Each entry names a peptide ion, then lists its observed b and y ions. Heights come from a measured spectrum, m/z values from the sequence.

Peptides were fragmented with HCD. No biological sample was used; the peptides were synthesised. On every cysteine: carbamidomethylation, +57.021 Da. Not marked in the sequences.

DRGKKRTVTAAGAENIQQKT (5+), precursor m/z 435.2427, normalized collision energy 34
120.0655 12 y1+
248.1605 18 y2+
252.6425 2 y4++
272.1353 3 b2+
309.1845 4 y5++
314.5262 1 b8+++
348.2087 4 b9+++
371.2275 1 b6++
371.8878 10 b10+++
376.2191 12 y3+
395.5668 14 b11+++
414.5739 36 b12+++
421.7514 1 b7++
430.7273 1 y7++
438.2530 27 b13+++
471.2856 1 b8++
481.2672 8 b14+++
504.2776 16 y4+
519.2815 3 b15+++
521.8094 4 b9++
556.9762 1 b16+++
557.3280 18 b10++
592.8466 18 b11++
617.3617 4 y5+
621.3573 100 b12++
656.8759 57 b13++
721.3972 41 b14++
731.4046 1 y6+
778.4186 8 b15++

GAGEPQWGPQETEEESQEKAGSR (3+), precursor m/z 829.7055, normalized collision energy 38
129.0659 11 b2+
175.1190 33 y1+
186.0873 24 b3+
315.1299 18 b4+
319.1725 48 y3+
390.2096 67 y4+
412.1827 100 b5+
518.3045 64 y5+
647.3471 42 y6+
775.4057 19 y7+
862.4377 60 y8+
991.4803 45 y9+
1120.5229 29 y10+
1249.5656 26 y11+
1350.6132 29 y12+
1479.6558 17 y13+

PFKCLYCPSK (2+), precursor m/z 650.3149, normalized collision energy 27
147.1128 11 y1+
234.1448 7 y2+
245.1284 42 b2+
331.1976 55 y3+
373.2234 23 b3+
491.2282 35 y4+
528.2543 72 y8++
533.2541 16 b4+
533.7461 3 b8++
577.2621 6 b9++
601.7885 48 y9++
646.3381 12 b5+
654.2916 30 y5+
767.3756 29 y6+
809.4014 15 b6+
927.4063 100 y7+
969.4321 28 b7+
1055.5012 64 y8+
1153.5168 7 b9+
1202.5697 18 y9+

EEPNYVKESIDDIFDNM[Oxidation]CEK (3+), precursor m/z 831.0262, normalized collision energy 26
147.1128 10 y1+
259.0925 33 b2+
480.1835 33 y7++
633.2515 5 b5+
697.2643 24 y5+
710.3174 12 b12++
812.2913 68 y6+
880.3793 8 y14++
959.3597 100 y7+
1011.4452 7 y16++
1072.4438 13 y8+
1116.9930 49 y18++
1302.4977 10 y10+

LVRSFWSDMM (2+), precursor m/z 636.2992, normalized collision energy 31
150.0583 35 y1+
213.1598 4 b2+
281.0988 24 y2+
369.2609 6 b3+
395.2239 8 b6++
396.1258 1 y3+
438.7400 2 b7++
456.2929 2 b4+
483.1578 1 y4+
496.2534 14 b8++
561.7737 1 b9++
603.3613 11 b5+
669.2371 1 y5+
789.4406 17 b6+
876.4727 10 b7+
991.4996 100 b8+
1059.4386 4 y8+
1122.5400 20 b9+
1158.5071 1 y9+

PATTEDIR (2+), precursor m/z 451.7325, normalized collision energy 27
169.0972 88 b2+
175.1190 56 y1+
270.1448 22 b3+
288.2030 93 y2+
371.1925 20 b4+
403.2299 18 y3+
532.2725 31 y4+
633.3203 30 y5+
734.3679 100 y6+
805.4050 75 y7+

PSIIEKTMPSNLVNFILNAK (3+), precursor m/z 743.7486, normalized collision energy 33
147.1128 19 y1+
185.0921 56 b2+
218.1499 12 y2+
298.1761 42 b3+
332.1928 39 y3+
445.2769 38 y4+
540.3028 18 b5+
558.3610 30 y5+
599.8105 18 b11++
656.3525 20 b12++
705.4294 27 y6+
769.4454 17 b7+
819.4723 100 y7+
836.4424 14 b15++
900.4859 26 b8+
918.5407 50 y8+
1198.6136 16 b11+
1329.7526 28 y12+

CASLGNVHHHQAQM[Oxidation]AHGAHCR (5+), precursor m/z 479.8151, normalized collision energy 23
232.0750 34 b2+
300.6372 5 y5++
319.1071 5 b3+
335.1496 4 y2+
369.1666 5 y6++
385.5029 5 y10+++
414.5246 15 b11+++
428.1891 6 y11+++
472.2085 6 y3+
473.8754 23 y12+++
488.7245 12 b9++
519.5617 39 y13+++
543.2456 16 y4+
557.2540 14 b10++
565.2480 50 y14+++
577.7507 32 y10++
598.2708 14 y15+++
600.2671 14 y5+
603.2555 6 b6+
636.2852 13 y16+++
655.2923 100 y17+++
692.9870 7 y18+++
710.3095 5 y12++

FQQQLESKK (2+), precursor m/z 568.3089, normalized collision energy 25
147.1128 15 y1+
275.2078 5 y2+
276.1343 65 b2+
362.2398 18 y3+
404.1928 10 b3+
430.7455 11 y7++
491.2824 10 y4+
494.7747 26 y8++
604.3665 15 y5+
645.3355 7 b5+
732.4250 21 y6+
774.3781 10 b6+
860.4836 100 y7+
989.5051 5 b8+

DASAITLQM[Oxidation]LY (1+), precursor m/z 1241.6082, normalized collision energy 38
182.0812 10 y1+
187.0713 52 b2+
274.1034 80 b3+
295.1652 26 y2+
345.1405 100 b4+
442.2006 11 y3+
458.2245 38 b5+
559.2722 33 b6+
672.3563 6 b7+
800.4149 2 b8+

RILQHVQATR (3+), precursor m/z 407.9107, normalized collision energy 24
175.1190 5 y1+
238.1348 1 y4++
256.1712 1 b4++
270.1924 2 b2+
276.1666 2 y2+
287.6690 10 y5++
324.7007 76 b5++
347.2037 20 y3+
356.1985 16 y6++
374.2348 26 b6++
383.2765 6 b3+
420.2278 1 y7++
438.2641 10 b7++
473.7827 4 b8++
475.2623 100 y4+
476.7698 1 y8++
511.3351 54 b4+
524.3065 2 b9++
533.3118 4 y9++
574.3307 44 y5+
648.3940 44 b5+
711.3896 6 y6+
747.4624 2 b6+

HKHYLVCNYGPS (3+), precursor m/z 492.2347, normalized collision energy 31
106.0499 3 y1+
203.1026 100 y2+
260.1241 13 y3+
266.1612 5 b2+
340.1874 4 b5++
389.7216 11 b6++
403.2201 3 b3+
469.7369 13 b7++
526.7584 52 b8++
566.2834 5 b4+
608.2900 11 b9++
636.8008 34 b10++
679.3674 6 b5+
778.4359 9 b6+
1052.5094 5 b8+

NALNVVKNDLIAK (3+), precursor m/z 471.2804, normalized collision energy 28
147.1128 14 y1+
166.1206 1 y3++
186.0873 17 b2+
218.1499 26 y2+
299.1714 9 b3+
331.2340 16 y3+
337.1976 1 y6++
401.2451 15 y7++
413.2143 1 b4+
444.3181 11 y4+
450.7793 30 y8++
484.7616 1 b9++
500.3135 20 y9++
512.2827 2 b5+
557.3350 87 y10++
559.3450 6 y5+
611.3511 1 b6+
613.8770 100 y11++
649.3956 47 y12++
673.3879 23 y6+
801.4828 19 y7+
900.5513 17 y8+
968.5160 1 b9+
999.6197 4 y9+
1081.6000 1 b10+
1113.6626 1 y10+

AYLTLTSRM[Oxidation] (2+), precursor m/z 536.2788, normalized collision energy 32
166.0532 6 y1+
235.1077 100 b2+
312.1627 2 y5++
322.1544 3 y2+
348.1918 16 b3+
362.6866 1 y6++
409.1864 17 y3+
419.2286 3 y7++
449.2395 10 b4+
500.7602 1 y8++
510.2341 68 y4+
562.3235 1 b5+
623.3181 59 y5+
663.3712 1 b6+
724.3658 95 y6+
837.4499 43 y7+
906.5043 2 b8+
1000.5132 1 y8+